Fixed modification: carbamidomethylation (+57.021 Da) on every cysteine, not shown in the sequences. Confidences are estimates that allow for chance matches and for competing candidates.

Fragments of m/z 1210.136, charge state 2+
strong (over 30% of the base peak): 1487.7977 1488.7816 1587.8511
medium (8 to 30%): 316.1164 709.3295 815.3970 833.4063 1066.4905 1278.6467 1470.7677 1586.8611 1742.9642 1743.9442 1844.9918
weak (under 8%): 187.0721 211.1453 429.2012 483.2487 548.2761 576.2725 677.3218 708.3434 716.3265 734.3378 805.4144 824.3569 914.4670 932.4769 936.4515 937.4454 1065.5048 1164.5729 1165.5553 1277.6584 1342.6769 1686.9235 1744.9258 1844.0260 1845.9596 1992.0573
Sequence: GEELFTGVVPILVELDGD[-18.0106]VNGHK
Probability correct: 0.60
Other candidates: GEELFTGVVPILVELD[-18.0106]GDVNGHK, probability 0.10; GEELFTGVVPILVE[-18.0106]LDGDVNGHK, probability 0.10
Same sequence; the site is what is uncertain.
Peaks accounted for, taking the likeliest candidate:
m/z 187.0721: b2
m/z 211.1453: int. PI
m/z 316.1164: b3
m/z 429.2012: b4
m/z 548.2761: a5
m/z 576.2725: b5
m/z 677.3218: b6
m/z 708.3434: y7
m/z 716.3265: b7-H2O
m/z 734.3378: b7
m/z 805.4144: a8
m/z 815.3970: b8-H2O
m/z 833.4063: b8
m/z 914.4670: b9-H2O
m/z 932.4769: b9
m/z 936.4515: y9
m/z 1065.5048: y10
m/z 1164.5729: y11
m/z 1277.6584: y12
m/z 1470.7677: y14-NH3
m/z 1487.7977: y14
m/z 1586.8611: y15
m/z 1587.8511: y15 isotope
m/z 1742.9642: y17
m/z 1844.0260: y18

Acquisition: Material from Homo sapiens was analysed. The sample: strain: HEK293T; material: cells; genotype: overexpression of Flag-tagged human RIPK1; treatment: anti-Flag pull-down of Flag-RIPK1; extract: anti-Flag immunoprecipitate, in-gel tryptic digest. Digestion was done with trypsin. Fragment spectra were generated by HCD and measured on Orbitrap Fusion.